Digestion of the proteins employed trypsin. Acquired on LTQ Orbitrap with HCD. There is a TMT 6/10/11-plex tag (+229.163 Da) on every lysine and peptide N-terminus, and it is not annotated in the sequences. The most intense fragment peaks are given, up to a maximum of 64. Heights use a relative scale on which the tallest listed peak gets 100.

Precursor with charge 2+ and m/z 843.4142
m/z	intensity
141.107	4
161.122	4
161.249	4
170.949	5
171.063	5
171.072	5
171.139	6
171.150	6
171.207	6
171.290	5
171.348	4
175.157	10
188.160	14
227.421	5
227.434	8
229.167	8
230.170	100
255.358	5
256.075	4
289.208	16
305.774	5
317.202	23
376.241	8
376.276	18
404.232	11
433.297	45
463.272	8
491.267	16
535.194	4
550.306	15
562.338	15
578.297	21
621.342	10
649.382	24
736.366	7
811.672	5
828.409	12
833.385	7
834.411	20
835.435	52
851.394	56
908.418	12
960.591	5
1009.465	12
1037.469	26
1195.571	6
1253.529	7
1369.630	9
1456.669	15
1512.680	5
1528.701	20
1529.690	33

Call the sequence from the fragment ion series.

The precursor has m/z 843.4142 and charge 2+, which gives a neutral mass of 1684.814 Da.

In the y series, reading runs from the C-terminus and begins at water plus a proton (19.018):
y1 376.276: +357.258 = K(+229.16)
y2 433.297: +57.021 = G
y3 562.338: +129.041 = E
y? 835.435: +273.097 = a mass that would fit S + W
y? 1195.571: +360.136 = a gap (residues unknown)
y? 1369.630: +174.059 = a mass that would fit A + C, or S + S
Between the last y ion and the whole peptide (MH+): 316.19 = S with the terminal +229.16

b series, N-terminal residue first, counted from a proton (1.007):
b1 317.202: +316.195 = S with the terminal +229.16
b2 404.232: +87.030 = S
b3 491.267: +87.035 = S
b4 578.297: +87.030 = S
b6 736.366: +158.069 = a mass that would fit A + S, or G + T
b7 851.394: +115.028 = D
b8 908.418: +57.024 = G
b9 1037.469: +129.051 = E
b11 1253.529: +216.060 = a mass that would fit D + T, or E + S
What remains between the final b ion and the whole peptide (MH+, less water)? 414.28 = a mass that would fit G + K(+229.16)

From b 1037.469, y 562.338 and the neutral mass: 87.02 = S

Partial sequence: SSSS[158.069 Da]DGESEGK.

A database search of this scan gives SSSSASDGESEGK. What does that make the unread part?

158.069: AS, 158.069 by calculation
The peptide's calculated mass is 1684.816 Da.

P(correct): 0.99
Peak annotations: {"y1": 376.276, "y2": 433.297, "y3": 562.338, "y6": 835.435, "y10": 1195.571, "y12": 1369.630, "b1": 317.202, "b2": 404.232, "b3": 491.267, "b4": 578.297, "b6": 736.366, "b7": 851.394, "b8": 908.418, "b9": 1037.469, "b11": 1253.529, "b7-H2O": 833.385, "a1": 289.208, "a2": 376.241, "a3": 463.272, "a4": 550.306, "a9": 1009.465, "precursor-H2O^2+": 834.411, "intact tag": 230.170}